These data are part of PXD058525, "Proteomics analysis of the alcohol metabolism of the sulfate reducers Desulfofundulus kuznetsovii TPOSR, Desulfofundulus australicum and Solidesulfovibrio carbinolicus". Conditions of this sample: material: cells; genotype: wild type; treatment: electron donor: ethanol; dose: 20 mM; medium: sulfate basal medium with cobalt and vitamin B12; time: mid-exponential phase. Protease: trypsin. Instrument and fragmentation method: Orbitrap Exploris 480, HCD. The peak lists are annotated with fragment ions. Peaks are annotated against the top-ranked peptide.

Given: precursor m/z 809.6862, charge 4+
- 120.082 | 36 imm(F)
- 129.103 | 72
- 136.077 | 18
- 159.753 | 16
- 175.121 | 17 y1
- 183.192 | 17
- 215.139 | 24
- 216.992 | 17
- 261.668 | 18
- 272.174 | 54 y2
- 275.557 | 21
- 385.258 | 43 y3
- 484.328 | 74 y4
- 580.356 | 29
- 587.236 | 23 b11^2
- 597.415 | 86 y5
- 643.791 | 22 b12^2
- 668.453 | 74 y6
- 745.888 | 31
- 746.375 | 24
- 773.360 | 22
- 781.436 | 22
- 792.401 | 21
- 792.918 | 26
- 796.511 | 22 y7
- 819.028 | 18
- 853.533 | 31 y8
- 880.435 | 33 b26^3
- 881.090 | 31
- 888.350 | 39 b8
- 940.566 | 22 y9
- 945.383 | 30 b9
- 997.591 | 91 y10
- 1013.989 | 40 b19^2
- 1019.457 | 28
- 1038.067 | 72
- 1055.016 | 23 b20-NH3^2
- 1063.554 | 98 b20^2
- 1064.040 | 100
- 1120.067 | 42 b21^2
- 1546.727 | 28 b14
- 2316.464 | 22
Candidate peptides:
1. EMGRDPSDGPMLFLKPPSAVIGSGQAIVLPR, probability 99%
Formula: C143H235N39O42S2
Bonds covered: 17 of 30
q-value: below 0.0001
Protein: Fumarylacetoacetase-like C-terminal domain-containing protein (C3Y92_03675, A0A4P6HKI5)
Location: 66-96
Neutral mass: 3234.716 Da
Order not shown by the fragments: E1-D8, P10-M11, F13-L14, K15-A19